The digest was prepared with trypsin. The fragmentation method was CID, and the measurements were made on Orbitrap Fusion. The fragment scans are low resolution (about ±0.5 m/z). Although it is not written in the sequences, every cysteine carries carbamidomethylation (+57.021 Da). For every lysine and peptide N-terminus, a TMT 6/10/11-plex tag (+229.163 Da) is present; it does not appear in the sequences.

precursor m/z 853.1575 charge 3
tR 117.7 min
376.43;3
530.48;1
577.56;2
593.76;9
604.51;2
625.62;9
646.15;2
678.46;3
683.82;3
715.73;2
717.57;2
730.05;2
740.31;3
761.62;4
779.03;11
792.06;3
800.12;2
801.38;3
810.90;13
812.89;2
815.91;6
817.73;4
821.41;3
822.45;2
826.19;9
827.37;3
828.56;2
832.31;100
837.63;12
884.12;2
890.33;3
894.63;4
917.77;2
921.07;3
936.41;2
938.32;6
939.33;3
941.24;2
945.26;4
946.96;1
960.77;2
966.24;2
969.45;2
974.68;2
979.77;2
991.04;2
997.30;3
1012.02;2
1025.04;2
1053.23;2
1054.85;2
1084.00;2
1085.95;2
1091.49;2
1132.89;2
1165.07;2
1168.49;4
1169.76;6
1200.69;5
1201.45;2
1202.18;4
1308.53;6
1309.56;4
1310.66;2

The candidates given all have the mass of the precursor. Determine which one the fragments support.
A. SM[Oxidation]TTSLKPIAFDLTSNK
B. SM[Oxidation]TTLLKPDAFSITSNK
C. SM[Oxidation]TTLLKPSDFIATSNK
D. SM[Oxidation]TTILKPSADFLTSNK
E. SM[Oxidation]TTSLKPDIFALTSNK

D, peptide SM[Oxidation]TTILKPSADFLTSNK.

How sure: 99%
Fragment matches:
  938.32 y6
  1308.53 y10
  593.76 y12^3+
  779.03 b5
  810.90 b11^2+
  625.62 b7^2+ or y13-H2O^3+
  939.33 y6 isotope
  1309.56 y10 isotope